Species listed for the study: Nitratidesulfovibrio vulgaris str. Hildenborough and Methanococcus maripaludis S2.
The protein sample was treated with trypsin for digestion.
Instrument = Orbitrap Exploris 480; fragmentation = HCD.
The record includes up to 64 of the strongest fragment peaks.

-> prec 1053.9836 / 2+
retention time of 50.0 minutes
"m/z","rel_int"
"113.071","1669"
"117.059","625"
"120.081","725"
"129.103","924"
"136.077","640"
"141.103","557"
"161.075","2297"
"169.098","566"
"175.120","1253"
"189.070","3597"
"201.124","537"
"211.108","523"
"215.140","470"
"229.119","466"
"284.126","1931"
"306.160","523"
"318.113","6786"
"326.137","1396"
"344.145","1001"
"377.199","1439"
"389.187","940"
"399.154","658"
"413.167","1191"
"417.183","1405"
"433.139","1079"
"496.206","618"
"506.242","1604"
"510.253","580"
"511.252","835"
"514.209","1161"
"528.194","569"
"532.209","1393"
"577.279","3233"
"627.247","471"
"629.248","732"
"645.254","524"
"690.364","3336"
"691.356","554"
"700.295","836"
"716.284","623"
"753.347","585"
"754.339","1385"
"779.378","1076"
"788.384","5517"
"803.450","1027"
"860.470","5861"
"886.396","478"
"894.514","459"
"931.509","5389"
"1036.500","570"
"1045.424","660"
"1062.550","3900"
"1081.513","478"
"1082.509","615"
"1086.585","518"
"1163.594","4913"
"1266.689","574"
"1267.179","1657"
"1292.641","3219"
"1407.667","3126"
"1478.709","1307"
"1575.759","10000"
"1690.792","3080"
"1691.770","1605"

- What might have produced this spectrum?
  1. GMEVDPADETMAGLLAEAMR, probability 0.99

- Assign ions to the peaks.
  1575.76 → y15
318.11 → b3
860.47 → y8
788.38 → y15^2
931.51 → y9
1163.59 → y11
1062.55 → y10
189.07 → b2
690.36 → y6
577.28 → y5
1292.64 → y12
1407.67 → y13
1690.79 → y16
161.08 → a2
284.13 → internal DPA
506.24 → y4
377.20 → y3
417.18 → b4
326.14 → internal EVD-18
532.21 → b5
1478.71 → y14
175.12 → y1
413.17 → internal PADE
779.38 → y15-18^2
803.45 → y7
344.15 → internal EVD
389.19 → a4
700.30 → b7
1045.42 → b10
399.15 → internal DPAD
169.10 → internal PA
141.10 → internal PA-28
201.12 → internal EV-28
645.25 → internal PADETM
306.16 → y2
211.11 → internal EV-18
229.12 → internal EV

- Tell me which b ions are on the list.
  b2, b3, b4, b5, b7 and b10.

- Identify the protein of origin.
  Uncharacterized protein (DVU_0306, Q72FA8, Nitratidesulfovibrio vulgaris), residues 180 to 199.